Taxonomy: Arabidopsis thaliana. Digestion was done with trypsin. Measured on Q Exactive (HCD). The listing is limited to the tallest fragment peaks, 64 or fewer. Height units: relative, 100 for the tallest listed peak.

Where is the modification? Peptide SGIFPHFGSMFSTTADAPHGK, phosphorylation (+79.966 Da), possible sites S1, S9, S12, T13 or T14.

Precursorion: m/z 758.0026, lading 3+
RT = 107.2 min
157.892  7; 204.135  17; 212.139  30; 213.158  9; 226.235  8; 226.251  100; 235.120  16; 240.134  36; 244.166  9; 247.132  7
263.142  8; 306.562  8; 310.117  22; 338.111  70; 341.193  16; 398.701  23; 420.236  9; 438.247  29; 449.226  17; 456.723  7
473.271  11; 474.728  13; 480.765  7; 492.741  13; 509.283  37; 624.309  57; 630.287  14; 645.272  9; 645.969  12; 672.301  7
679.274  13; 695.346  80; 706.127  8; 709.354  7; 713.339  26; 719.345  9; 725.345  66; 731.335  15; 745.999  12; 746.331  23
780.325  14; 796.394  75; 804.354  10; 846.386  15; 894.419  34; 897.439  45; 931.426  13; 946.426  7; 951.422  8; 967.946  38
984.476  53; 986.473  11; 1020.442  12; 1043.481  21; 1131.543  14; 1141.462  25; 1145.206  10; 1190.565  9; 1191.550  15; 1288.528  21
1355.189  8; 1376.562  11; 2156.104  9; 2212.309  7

S(ph)GIFPHFGSMFSTTADAPHGK, with S1 as the site. Fits S1, not S9: b3 at 338.111, y17++ at 894.419 and y18++ at 967.946. It is S1, and not S12, that fits b3 at 338.111, y18++ at 967.946 and y10 at 984.476. b3 at 338.111, y9 at 897.439 and y10 at 984.476: consistent with S1, not with T13.

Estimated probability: 0.99
Fragment matches:
- y2, 204.14
- internal PH, 235.12
- b3-H3PO4, 240.13
- a3, 310.12
- b3, 338.11
- y3, 341.19
- y8++, 398.70
- y4-H2O, 420.24
- y4, 438.25
- y9++, 449.23
- b9-H3PO4++, 456.72
- y10++, 492.74
- y5, 509.28
- y6, 624.31
- b12-H2O++, 679.27
- y7, 695.35
- p-H3PO4+++, 725.35
- b14-H2O++, 780.33
- y8, 796.39
- y17++, 894.42
- y9, 897.44
- y18++, 967.95
- y10, 984.48
- b10-H3PO4, 1043.48
- y11, 1131.54
- b10, 1141.46
- b11, 1288.53